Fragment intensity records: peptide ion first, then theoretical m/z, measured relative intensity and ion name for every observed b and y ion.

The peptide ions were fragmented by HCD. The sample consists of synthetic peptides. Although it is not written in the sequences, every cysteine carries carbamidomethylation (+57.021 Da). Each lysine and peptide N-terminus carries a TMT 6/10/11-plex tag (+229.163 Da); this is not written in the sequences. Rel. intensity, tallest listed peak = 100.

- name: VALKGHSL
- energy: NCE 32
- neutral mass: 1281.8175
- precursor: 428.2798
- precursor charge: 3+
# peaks
110.071;29% <immonium H>
132.102;5% <y1+>
219.134;11% <y2+>
329.239;3% <b1+>
356.193;2% <y3+>
400.276;7% <b2+>
435.812;25% <b4++>
464.323;100% <b5++>
513.360;2% <b3+>
532.853;20% <b6++>
576.369;2% <b7++>
END

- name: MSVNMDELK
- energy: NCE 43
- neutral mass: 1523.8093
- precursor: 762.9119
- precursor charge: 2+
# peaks
361.211;99% <b1+>
376.276;95% <y1+>
448.243;100% <b2+>
489.360;43% <y2+>
547.311;34% <b3+>
618.402;37% <y3+>
661.354;44% <b4+>
733.429;12% <y4+>
792.395;9% <b5+>
864.470;9% <y5+>
907.422;47% <b6+>
978.513;11% <y6+>
1036.464;20% <b7+>
1077.581;3% <y7+>
1149.548;5% <b8+>
1164.613;8% <y8+>
END

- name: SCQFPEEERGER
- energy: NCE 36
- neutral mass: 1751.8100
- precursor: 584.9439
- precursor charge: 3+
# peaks
175.119;74% <y1+>
259.146;36% <y4++>
317.202;5% <b1+>
323.667;71% <y5++>
361.183;23% <y3+>
388.188;40% <y6++>
477.233;34% <b2+>
501.236;19% <y8++>
574.770;16% <y9++>
605.291;100% <b3+>
646.327;4% <y5+>
696.824;17% <b9++>
718.815;15% <y11++>
725.335;6% <b10++>
752.360;56% <b4+>
775.369;6% <y6+>
789.856;60% <b11++>
978.455;20% <b6+>
1001.465;23% <y8+>
1107.498;19% <b7+>
1236.540;5% <b8+>
END

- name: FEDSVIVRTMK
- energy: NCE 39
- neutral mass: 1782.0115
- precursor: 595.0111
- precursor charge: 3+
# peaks
376.276;45% <y1+>
377.239;9% <b1+>
432.270;5% <y5++>
506.281;14% <b2+>
507.316;27% <y2+>
538.347;5% <y7++>
581.863;100% <y8++>
588.335;14% <b8++>
608.364;50% <y3+>
621.308;59% <b3+>
638.859;5% <b9++>
639.376;18% <y9++>
703.897;23% <y10++>
708.340;36% <b4+>
807.409;50% <b5+>
920.493;18% <b6+>
1019.561;5% <b7+>
END